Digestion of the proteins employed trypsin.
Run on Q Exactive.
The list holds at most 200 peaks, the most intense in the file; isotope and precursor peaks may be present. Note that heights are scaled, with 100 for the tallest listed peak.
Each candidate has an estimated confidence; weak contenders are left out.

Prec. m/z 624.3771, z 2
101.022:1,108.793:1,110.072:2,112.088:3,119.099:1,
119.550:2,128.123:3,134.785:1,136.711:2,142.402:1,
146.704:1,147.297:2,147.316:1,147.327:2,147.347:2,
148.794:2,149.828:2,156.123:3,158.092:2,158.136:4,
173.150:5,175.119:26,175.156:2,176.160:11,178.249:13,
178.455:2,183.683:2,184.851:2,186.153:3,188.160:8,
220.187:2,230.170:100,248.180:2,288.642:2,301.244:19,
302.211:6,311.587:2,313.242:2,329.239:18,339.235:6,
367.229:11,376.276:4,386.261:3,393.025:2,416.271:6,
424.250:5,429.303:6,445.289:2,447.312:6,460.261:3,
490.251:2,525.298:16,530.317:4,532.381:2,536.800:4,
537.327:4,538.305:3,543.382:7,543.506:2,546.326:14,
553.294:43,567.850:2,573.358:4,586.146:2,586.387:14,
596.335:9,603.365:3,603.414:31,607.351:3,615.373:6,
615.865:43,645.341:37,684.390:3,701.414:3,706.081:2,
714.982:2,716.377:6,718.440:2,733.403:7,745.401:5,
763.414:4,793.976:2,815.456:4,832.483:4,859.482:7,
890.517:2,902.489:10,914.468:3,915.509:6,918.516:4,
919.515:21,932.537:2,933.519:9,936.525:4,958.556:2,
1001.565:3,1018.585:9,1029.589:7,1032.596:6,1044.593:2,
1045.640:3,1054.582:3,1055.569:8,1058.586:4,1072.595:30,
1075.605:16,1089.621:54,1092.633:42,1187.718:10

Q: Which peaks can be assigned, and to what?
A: y1 +R (175.119); y2 +K(tmt) (532.381); y3 +A (603.414); y4 +D (718.440); y5 +N (832.483); y6 +S (919.515); y6 2+ (460.261); b1 +(tmt)-V (329.239); b2 +S (416.271); b3 +N (530.317); b4 +D (645.341); b5 +A (716.377); b6 2+ +K(tmt) (537.327); y1-NH3 (158.092); y3-NH3 (586.387); y4-NH3 (701.414); y5-NH3 (815.456); y6-NH3 (902.489); a1 (301.244); precursor-H2O 2+ (615.373); precursor-NH3 2+ (615.865); Imm-R-NH3 (112.088); cleaved tag (230.170); reporter ion (128.123)

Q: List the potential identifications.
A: (tmt)-VSNDAK(tmt)R
Estimated confidence: secure

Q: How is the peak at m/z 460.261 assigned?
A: m/z 460.261 corresponds to y6 2+, i.e. the last 6 residues (SNDAKR), charge 2+.

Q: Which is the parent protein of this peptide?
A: Protein disulfide-isomerase A4 (PDIA4, P13667), residues 402 to 408.

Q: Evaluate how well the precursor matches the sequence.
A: Calculation gives m/z 624.3772, hence an error of -0.2 ppm.